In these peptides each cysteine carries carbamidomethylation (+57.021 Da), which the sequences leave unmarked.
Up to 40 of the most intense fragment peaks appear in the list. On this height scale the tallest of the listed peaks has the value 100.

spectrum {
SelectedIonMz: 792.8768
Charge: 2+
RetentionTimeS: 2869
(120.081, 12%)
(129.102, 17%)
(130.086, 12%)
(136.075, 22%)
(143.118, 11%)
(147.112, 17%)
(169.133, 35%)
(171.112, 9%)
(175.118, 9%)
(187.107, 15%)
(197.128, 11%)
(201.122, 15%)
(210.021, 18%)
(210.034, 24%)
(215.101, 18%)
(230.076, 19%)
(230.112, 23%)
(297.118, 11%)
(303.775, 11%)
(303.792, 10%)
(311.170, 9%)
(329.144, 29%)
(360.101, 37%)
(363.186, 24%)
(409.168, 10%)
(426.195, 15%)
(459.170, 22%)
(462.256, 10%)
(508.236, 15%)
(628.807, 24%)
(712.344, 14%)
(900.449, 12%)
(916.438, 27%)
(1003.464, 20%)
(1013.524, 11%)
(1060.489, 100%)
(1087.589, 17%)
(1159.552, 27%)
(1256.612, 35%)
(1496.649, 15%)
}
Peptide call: VDNPVGSGFSYVTDK
Confidence in the match: 99%
Mods: none
Error: -4.9 ppm
Explained intensity: 70%
Bond coverage: 10 of 14
Protein match: Retinoid-inducible serine carboxypeptidase (LOC116295736, A0A6P8I3Y2)
Cleavage: one end was not made by the enzyme
Residues the ladder does not order: V1-D2, G8-F9, S10-Y11, T13-D14
Fragment matches: 120.08 -> immonium F, 129.10 -> y1-H2O, 130.09 -> y1-NH3, 136.08 -> immonium Y, 147.11 -> y1, 169.13 -> int PV-CO, 187.11 -> a2, 197.13 -> int PV, 201.12 -> int VT, 215.10 -> b2, 230.08 -> int DN, 311.17 -> int NPV, 329.14 -> b3, 363.19 -> y3, 409.17 -> b4-NH3, 426.20 -> b4, 462.26 -> y4, 508.24 -> b5-NH3, 628.81 -> y12++, 712.34 -> y6, 916.44 -> y8, 1003.46 -> y9, 1060.49 -> y10, 1159.55 -> y11, 1256.61 -> y12

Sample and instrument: Sample: Actinia fragacea. Conditions of this sample: extract: SDT buffer protein extract, trypsin digest. Proteolysis was carried out with trypsin. Instrument used: Q Exactive HF. Fragmentation used: HCD.